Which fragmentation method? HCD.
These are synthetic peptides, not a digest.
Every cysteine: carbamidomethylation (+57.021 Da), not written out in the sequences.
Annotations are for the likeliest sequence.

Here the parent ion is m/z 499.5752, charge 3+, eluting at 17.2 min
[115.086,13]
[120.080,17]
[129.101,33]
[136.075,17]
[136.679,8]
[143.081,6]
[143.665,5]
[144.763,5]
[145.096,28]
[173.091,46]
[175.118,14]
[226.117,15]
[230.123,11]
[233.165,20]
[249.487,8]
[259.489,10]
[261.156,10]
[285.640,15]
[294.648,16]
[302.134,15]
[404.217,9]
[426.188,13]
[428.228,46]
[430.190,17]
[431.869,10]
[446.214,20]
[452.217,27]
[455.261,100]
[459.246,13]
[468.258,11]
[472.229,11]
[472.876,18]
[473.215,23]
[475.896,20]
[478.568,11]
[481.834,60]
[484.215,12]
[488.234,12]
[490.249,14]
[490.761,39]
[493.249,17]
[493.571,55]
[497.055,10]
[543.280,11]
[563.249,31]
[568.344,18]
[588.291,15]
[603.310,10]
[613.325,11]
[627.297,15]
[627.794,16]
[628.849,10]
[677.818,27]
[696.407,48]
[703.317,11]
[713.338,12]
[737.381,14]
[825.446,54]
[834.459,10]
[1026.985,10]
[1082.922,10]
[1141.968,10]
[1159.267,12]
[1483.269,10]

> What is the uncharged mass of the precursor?
Applying (m/z − 1.00728) × 3 yields 1495.704 Da.

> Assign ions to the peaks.
y1 = 175.118; y3 = 459.246; y3(2+) = 230.123; y4 = 588.291; y4(2+) = 294.648; y5 = 703.317; y9(2+) = 563.249; y10(2+) = 627.297; y11(2+) = 677.818; y11(3+) = 452.217; y12(2+) = 713.338; y12(3+) = 475.896; b2 = 143.081; y4-H2O(2+) = 285.640; b3-H2O = 226.117; b5-H2O = 455.261; b7-H2O = 613.325; b9-H2O(2+) = 446.214; a2 = 115.086; precursor-H2O(3+) = 493.571; immonium F = 120.080; immonium Y = 136.075; y10(2+) isotope = 627.794

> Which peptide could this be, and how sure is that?
AATKTASYDEHFR (prob. 99%)